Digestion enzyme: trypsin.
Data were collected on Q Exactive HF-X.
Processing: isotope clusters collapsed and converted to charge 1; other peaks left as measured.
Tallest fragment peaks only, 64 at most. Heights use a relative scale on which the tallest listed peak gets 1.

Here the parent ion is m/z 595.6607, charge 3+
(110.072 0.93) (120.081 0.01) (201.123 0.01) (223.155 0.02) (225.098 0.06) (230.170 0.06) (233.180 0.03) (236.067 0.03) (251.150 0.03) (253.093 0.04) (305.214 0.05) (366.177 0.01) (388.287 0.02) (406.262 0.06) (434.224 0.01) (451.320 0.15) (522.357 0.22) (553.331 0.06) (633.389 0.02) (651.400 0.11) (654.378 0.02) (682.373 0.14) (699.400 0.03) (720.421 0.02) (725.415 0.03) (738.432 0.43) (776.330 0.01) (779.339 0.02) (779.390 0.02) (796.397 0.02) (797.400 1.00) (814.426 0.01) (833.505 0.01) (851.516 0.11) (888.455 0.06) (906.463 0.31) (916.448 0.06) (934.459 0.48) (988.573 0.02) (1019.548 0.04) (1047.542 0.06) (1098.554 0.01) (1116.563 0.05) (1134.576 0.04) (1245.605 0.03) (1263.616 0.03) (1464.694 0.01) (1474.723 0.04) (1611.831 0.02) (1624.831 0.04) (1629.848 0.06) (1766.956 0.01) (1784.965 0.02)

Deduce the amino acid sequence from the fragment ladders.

The neutral mass is 1783.960 Da for the 3+ precursor at m/z 595.6607.

y ions, from the C-terminus, starting at water plus a proton (19.018):
y1 451.320: +432.302 = K(+304.21)
y2 522.357: +71.037 = A
y3 651.400: +129.043 = E
y4 738.432: +87.032 = S
y5 851.516: +113.084 = L/I
y6 988.573: +137.057 = H
The gap from the last y ion to the whole peptide (MH+) is 796.39, which corresponds to a stretch that the mass alone does not identify

In the b series, reading runs from the N-terminus and begins at a proton (1.007):
b1 406.262: +405.255 = T with the terminal +304.21
b2 553.331: +147.069 = F
b3 682.373: +129.042 = E
b4 797.400: +115.027 = D
b5 934.459: +137.059 = H
b6 1047.542: +113.083 = L/I
b7 1134.576: +87.034 = S
b8 1263.616: +129.040 = E
Last b -> MH+ - H2O (whole peptide): 503.34 = a gap that fits A + K(+304.21) (order open)

Match: [TMTpro]-TFEDHLSEAK[TMTpro], calculated mass 1783.960 Da. The masses do not tell L from I, so that choice is not read from the ladders.

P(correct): 0.99
Peaks accounted for: 110.07 [immonium H], 120.08 [immonium F], 201.12 [internal-LS], 223.16 [internal-HL-CO], 225.10 [internal-DH-CO], 251.15 [internal-HL], 253.09 [internal-DH], 305.21 [cleaved tag], 366.18 [internal-DHL], 406.26 [b1], 451.32 [y1], 522.36 [y2], 553.33 [b2], 633.39 [y3-H2O], 651.40 [y3], 654.38 [a3], 682.37 [b3], 720.42 [y4-H2O], 738.43 [y4], 779.39 [b4-H2O], 797.40 [b4], 833.51 [y5-H2O], 851.52 [y5], 906.46 [a5], 916.45 [b5-H2O], 934.46 [b5], 988.57 [y6], 1019.55 [a6], 1047.54 [b6], 1116.56 [b7-H2O], 1134.58 [b7], 1245.61 [b8-H2O], 1263.62 [b8], 1784.97 [p]